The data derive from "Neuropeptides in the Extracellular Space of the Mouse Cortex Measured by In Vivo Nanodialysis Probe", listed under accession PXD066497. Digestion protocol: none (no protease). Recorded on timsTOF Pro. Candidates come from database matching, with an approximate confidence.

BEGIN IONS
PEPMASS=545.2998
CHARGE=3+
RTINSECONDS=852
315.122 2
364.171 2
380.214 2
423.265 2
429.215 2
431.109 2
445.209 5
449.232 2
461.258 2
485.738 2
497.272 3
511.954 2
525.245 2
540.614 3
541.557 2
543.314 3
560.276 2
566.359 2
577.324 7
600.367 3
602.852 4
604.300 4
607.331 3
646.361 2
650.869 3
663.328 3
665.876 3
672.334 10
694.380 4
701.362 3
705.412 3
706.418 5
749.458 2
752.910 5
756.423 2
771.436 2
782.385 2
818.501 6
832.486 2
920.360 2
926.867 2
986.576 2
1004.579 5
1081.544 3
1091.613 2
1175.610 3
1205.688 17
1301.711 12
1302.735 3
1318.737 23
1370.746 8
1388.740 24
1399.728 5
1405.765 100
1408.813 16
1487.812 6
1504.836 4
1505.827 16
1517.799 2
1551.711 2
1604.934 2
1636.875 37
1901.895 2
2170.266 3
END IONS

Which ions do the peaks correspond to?
mz,ion
449.232,y4
577.324,y5
705.412,y6
818.501,y7
1004.579,y8
1091.613,y9
602.852,y10(2+)
1318.737,y11
1405.765,y12
1504.836,y13
986.576,y8-H2O
1301.711,y11-NH3
650.869,y11-H2O(2+)
1388.740,y12-NH3
694.380,y12-H2O(2+)
1487.812,y13-NH3

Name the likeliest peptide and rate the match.
[+42.0106]-SVSNLSWLKKKSQS (very strong, 99%)

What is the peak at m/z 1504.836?
The annotation at m/z 1504.836 is y13, which stands for the last 13 residues (VSNLSWLKKKSQS), charge 1+.

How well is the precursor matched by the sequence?
The computed m/z is 545.3018; the error is therefore -3.6 ppm.